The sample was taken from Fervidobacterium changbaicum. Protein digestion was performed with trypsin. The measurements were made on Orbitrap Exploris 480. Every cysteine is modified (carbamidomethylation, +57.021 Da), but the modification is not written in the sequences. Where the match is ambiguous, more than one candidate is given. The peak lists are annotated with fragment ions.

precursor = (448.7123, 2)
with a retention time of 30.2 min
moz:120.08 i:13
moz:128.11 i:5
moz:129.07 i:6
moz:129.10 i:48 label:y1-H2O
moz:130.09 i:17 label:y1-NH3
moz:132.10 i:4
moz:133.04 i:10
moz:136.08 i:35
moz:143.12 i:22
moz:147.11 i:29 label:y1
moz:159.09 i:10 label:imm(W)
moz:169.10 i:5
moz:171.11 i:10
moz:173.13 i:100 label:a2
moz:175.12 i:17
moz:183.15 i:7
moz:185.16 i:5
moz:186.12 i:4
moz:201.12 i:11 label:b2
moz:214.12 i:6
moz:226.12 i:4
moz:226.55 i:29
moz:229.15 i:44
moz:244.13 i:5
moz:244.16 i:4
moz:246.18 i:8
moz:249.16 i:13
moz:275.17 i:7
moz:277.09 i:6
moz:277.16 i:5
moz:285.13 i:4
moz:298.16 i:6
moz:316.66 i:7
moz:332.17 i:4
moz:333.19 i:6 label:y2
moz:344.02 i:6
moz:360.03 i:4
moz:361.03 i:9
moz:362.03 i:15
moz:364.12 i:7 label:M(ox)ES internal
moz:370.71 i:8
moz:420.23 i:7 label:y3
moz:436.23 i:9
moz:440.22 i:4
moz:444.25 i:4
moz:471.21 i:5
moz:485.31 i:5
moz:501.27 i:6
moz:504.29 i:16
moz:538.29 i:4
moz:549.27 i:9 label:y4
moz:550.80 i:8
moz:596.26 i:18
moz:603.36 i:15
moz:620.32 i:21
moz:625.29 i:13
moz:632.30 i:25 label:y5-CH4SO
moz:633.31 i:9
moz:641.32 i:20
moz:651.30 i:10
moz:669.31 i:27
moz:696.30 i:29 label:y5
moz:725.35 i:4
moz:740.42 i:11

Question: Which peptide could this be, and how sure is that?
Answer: SIM(ox)ESWK
Conf.: 99%